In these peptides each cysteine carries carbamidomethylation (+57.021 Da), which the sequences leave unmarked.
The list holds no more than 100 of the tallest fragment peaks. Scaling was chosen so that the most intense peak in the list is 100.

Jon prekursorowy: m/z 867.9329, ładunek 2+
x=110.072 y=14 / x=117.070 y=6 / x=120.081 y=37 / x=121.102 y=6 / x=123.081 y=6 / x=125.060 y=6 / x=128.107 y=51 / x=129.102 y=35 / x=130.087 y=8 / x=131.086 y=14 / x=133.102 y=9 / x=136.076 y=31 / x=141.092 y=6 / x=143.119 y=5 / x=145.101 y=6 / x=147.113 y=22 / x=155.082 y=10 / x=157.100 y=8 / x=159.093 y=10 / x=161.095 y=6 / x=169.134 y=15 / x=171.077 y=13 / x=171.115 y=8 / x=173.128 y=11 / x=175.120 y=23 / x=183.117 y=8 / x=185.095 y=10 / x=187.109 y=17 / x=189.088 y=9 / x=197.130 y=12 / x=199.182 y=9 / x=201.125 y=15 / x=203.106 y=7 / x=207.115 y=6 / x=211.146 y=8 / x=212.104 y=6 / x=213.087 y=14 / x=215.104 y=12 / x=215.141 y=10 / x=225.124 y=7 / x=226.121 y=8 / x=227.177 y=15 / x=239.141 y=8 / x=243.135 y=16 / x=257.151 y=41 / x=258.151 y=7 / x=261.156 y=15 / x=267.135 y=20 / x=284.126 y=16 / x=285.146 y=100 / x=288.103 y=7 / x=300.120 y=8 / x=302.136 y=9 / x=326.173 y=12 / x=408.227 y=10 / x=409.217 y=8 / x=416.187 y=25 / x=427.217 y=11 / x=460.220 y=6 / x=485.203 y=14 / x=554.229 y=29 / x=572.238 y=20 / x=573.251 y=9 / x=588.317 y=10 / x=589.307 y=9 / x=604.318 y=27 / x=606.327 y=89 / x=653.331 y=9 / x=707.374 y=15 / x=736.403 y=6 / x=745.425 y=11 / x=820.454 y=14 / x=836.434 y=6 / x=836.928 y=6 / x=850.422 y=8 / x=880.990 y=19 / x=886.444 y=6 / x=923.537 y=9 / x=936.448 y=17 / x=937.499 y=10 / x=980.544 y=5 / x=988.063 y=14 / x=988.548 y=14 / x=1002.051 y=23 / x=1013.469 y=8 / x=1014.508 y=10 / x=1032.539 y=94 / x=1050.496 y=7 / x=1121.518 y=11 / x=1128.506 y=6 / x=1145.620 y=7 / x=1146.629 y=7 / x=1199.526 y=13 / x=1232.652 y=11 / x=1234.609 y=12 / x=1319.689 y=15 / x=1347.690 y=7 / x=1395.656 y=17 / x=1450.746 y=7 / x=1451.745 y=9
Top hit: [+42.0106]-LEMSSLPDLTPTFNK (confidence 80%)
Ions assigned: y1 at 147.11, y2 at 261.16, y3 at 408.23, y5 at 606.33, y6 at 707.37, y7 at 820.45, y9 at 1032.54, y10 at 1145.62, y11 at 1232.65, y12 at 1319.69, b2 at 285.15, b3 at 416.19, y1-H2O at 129.10, y1-NH3 at 130.09, y5-H2O at 588.32, b2-H2O at 267.14, b4-H2O at 485.20, b5-H2O at 572.24, a1 at 128.11, a2 at 257.15, SL-CO internal at 173.13, PD-CO internal at 185.10, LT-H2O internal at 197.13, SL internal at 201.13, LP internal at 211.15, PD internal at 213.09, LT internal at 215.14, LPD internal at 326.17, PDLT internal at 427.22, PTFN internal at 460.22, immonium F at 120.08, y10 isotope at 1146.63

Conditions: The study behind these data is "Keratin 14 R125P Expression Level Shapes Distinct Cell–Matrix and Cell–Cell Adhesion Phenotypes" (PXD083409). Organism: Homo sapiens. The digestion used trypsin. Which instrument? Q Exactive HF.